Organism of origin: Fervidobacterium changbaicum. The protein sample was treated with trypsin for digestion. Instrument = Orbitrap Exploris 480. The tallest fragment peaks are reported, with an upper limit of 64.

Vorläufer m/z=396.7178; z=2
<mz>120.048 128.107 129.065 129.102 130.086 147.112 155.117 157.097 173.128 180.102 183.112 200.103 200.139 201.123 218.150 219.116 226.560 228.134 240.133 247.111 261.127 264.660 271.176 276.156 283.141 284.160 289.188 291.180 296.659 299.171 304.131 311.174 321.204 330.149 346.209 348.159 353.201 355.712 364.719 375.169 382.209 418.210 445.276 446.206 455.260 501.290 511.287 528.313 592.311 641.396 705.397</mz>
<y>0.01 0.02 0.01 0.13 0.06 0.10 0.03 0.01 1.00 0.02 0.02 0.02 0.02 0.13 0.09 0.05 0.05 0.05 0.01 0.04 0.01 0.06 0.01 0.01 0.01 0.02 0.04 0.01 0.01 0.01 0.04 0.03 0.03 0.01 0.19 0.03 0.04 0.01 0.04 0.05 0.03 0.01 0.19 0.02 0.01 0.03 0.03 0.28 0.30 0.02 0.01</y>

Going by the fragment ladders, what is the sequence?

The precursor at m/z 396.7178 with charge 2+ has a neutral mass of 791.421 Da.

y ladder, read from the C-terminal end, beginning with water plus a proton (19.018):
y1 147.112: +128.094 = K
y2 218.150: +71.038 = A
y3 289.188: +71.038 = A
y4 346.209: +57.021 = G
y5 445.276: +99.067 = V
y6 592.311: +147.035 = M(+15.99)
y7 705.397: +113.086 = L/I
Subtracting the last y ion from MH+: 87.03 = S

b ions, from the N-terminus, starting at a proton (1.007):
b2 201.123: +200.116 = a gap, perhaps L/I + S, or T + V
b3 348.159: +147.036 = M(+15.99)

SLM(+15.99)VGAAK matches; calculated mass 791.421 Da. Caveat: nothing in these steps tells L from I.

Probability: 0.99
Peak assignments: 147.112 y1 +K; 218.150 y2 +A; 289.188 y3 +A; 346.209 y4 +G; 445.276 y5 +V; 592.311 y6 +M(+15.99); 296.659 y6 2+; 705.397 y7 +L; 353.201 y7 2+; 201.123 b2 +SL; 348.159 b3 +M(+15.99); 129.102 y1-H2O; 130.086 y1-NH3; 200.139 y2-H2O; 271.176 y3-H2O; 528.313 y6-CH4SO; 264.660 y6-CH4SO 2+; 641.396 y7-CH4SO; 321.204 y7-CH4SO 2+; 183.112 b2-H2O; 284.160 b3-CH4SO; 330.149 b3-H2O; 511.287 b6-CH4SO; 173.128 a2; 364.719 precursor-CH4SO 2+; 129.065 GA internal; 157.097 VG internal; 200.103 GAA internal; 219.116 M(+15.99)V-CO internal; 228.134 VGA internal; 247.111 M(+15.99)V internal; 261.127 LM(+15.99) internal; 299.171 VGAA internal; 304.131 M(+15.99)VG internal; 375.169 M(+15.99)VGA internal